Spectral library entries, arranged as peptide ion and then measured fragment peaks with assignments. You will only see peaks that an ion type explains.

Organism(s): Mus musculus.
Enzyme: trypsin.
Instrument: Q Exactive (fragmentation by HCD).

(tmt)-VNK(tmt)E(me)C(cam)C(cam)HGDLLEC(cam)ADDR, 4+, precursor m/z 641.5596
102.055 6 Imm-E
110.072 73 Imm-H
112.087 4 Imm-R-NH3
133.043 18 Imm-C(cam)
158.093 11 y1-NH3
175.119 69 y1
195.088 4 int. HG
230.170 68 tag ion
273.119 7 y2-NH3
290.146 68 y2
301.245 7 a1
310.115 7 int. HGD
329.238 9 b1
400.773 28 b3++
405.173 7 y3
467.577 12 b7+++
472.301 49 b4++
476.210 7 y4
486.585 9 b8+++
486.919 9 b8+++ isotope
524.928 100 b9+++
552.318 29 b5++
562.624 7 b10+++
619.216 5 y5-NH3
632.334 30 b6++
636.241 19 y5
700.862 4 b7++
701.364 4 b7++ isotope
747.274 7 y6-H2O
765.284 17 y6
786.887 17 b9++
843.431 4 b10++
878.367 12 y7
991.454 6 y8
1163.496 4 y10
Confidence: 0.90

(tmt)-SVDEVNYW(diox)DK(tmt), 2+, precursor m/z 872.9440
102.055 3 Imm-E
136.076 2 Imm-Y
159.092 2 Imm-W
230.170 100 tag ion
245.077 2 int. DE
278.113 1 int. NY
289.208 11 a1
317.202 30 b1
344.146 1 int. VDE
359.250 2 y1-NH3
376.276 69 y1
388.275 7 a2
398.259 3 b2-H2O
416.271 9 b2
491.303 6 y2
513.289 2 b3-H2O
531.298 59 b3
632.346 8 a4
660.341 30 b4
692.345 15 y3-NH3
709.373 7 y3
731.416 4 a5
759.410 9 b5
864.439 2 precursor-NH3++
969.451 2 y5-NH3
986.479 7 y5
1036.521 4 b7
1085.550 4 y6
1214.594 6 y7
1254.578 1 b8
1329.616 2 y8
1369.612 4 b9
1370.616 4 b9 isotope
Confidence: 0.90

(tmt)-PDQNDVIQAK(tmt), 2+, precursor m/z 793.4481
101.071 2 Imm-Q
230.170 100 tag ion
376.276 41 y1
442.250 40 b2
447.313 16 y2
542.314 2 a3
558.344 3 y3-NH3
570.308 4 b3
575.372 12 y3
684.346 2 b4
688.454 9 y4
784.942 4 precursor-NH3++
787.525 11 y5
799.379 23 b5
898.448 11 b6
1011.531 6 b7
1139.593 4 b8
1144.646 3 y8
1210.624 2 b9
Confidence: 0.99